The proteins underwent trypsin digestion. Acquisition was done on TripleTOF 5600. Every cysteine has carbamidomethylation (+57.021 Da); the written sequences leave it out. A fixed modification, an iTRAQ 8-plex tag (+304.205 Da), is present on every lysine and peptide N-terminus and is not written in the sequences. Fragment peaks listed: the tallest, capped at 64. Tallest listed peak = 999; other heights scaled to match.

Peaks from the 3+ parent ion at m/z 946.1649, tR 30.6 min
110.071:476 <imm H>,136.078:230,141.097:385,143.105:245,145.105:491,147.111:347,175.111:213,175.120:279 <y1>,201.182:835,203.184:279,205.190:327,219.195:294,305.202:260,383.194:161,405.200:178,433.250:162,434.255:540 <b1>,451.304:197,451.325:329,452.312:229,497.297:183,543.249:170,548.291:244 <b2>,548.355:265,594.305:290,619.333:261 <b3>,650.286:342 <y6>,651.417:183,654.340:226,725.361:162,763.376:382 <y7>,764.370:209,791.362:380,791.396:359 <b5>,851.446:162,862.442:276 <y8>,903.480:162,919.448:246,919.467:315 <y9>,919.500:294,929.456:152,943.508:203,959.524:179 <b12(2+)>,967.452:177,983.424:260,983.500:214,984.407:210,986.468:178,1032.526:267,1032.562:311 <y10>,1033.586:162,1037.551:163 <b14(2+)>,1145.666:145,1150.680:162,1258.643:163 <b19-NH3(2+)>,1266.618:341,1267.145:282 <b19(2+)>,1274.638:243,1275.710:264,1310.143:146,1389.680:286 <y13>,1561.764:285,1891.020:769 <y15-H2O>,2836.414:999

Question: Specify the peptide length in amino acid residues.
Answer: 21 residues in total.

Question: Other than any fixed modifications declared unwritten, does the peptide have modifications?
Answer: No modification to report.

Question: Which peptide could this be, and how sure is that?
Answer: ENAGDHSKDEILGVIGGMTER (0.99)

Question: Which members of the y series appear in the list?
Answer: y1, y6, y7, y8, y9, y10 and y13.

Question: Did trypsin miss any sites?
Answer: Count: 1. Location: after K8.